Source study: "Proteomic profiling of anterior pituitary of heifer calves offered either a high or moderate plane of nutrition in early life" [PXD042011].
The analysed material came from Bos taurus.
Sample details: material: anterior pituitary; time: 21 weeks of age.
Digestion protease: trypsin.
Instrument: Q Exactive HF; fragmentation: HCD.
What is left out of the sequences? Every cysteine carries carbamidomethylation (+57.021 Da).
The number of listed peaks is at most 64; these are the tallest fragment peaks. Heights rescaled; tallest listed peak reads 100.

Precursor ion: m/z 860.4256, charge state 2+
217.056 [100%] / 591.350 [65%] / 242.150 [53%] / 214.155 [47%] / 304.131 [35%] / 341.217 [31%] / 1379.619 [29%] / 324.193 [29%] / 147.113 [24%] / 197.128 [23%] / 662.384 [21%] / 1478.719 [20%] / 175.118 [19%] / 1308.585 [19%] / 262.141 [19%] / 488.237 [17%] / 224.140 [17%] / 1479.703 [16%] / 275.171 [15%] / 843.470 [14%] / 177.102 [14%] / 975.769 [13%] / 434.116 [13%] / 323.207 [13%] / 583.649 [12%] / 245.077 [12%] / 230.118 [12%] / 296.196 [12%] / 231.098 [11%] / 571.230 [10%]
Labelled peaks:
* 591.350 = y5
* 242.150 = b2
* 214.155 = a2
* 341.217 = b3
* 1379.619 = y13
* 324.193 = b3-NH3
* 147.113 = y1
* 662.384 = y6
* 1478.719 = y14
* 1308.585 = y12
* 224.140 = b2-H2O
* 323.207 = b3-H2O
* 245.077 = int DE
Interpretation: QLVADEEDSAAPSLFK (prob. 0.90)
Calculated monoisotopic mass: 1718.8363 Da
Mass error: +0.2 ppm
Intensity explained: 52%
Cleavages seen: 6 of 15
Protein match: Conserved oligomeric Golgi complex subunit 1 (COG1, E1BK29)
Measured neutral mass: 1718.837 Da